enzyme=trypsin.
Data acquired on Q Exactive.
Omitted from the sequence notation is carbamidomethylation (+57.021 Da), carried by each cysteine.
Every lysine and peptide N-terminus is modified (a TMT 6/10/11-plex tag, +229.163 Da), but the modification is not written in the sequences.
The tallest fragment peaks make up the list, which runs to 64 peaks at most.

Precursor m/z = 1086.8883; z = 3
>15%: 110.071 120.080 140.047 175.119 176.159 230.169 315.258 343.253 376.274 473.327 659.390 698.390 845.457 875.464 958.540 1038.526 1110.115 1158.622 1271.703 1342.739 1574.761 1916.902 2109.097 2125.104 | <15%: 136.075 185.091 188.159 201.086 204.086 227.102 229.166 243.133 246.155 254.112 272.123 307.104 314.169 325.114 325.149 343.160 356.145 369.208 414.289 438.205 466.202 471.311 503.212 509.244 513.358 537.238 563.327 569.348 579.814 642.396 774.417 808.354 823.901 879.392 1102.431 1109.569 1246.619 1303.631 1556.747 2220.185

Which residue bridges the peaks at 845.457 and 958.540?
The interval measures 113.083 and matches leucine or isoleucine (L/I), residue mass 113.084.

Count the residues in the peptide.
Residues: 27.

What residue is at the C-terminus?
K (lysine).

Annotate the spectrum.
- 376.27: y_1
- 473.33: y_2
- 659.39: y_4
- 774.42: y_5
- 875.46: y_6
- 1038.53: y_7
- 1109.57: y_8
- 1246.62: y_9
- 1303.63: y_10
- 1574.76: y_13
- 1916.90: y_17
- 343.25: b_1
- 569.35: b_3
- 698.39: b_4
- 845.46: b_5
- 958.54: b_6
- 1158.62: b_8
- 1271.70: b_9
- 1342.74: b_10
- 1556.75: y_13-H2O
- 315.26: a_1
- 185.09: int. PS
- 201.09: int. EA
- 227.10: int. PE
- 243.13: int. LE
- 254.11: int. PSS-H2O
- 272.12: int. PSS
- 314.17: int. LEA
- 343.16: int. APSS
- 356.15: int. PEE
- 466.20: int. PSSGH
- 503.21: int. PEEF
- 537.24: int. PSSGHA
- 110.07: immonium H
- 120.08: immonium F
- 136.08: immonium Y
- 230.17: tag ion

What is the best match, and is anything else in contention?
LPEEFLEALAPSSAPSSGHAYTDGQ(+0.98)PK [firm]

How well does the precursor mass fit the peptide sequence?
The deviation from the calculated m/z of 1086.8905 is -2.1 ppm.

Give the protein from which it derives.
Gelsolin-like domain-containing protein (NEMVEDRAFT_v1g177729, A7RGU9), residues 357 to 383.

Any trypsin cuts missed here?
Zero.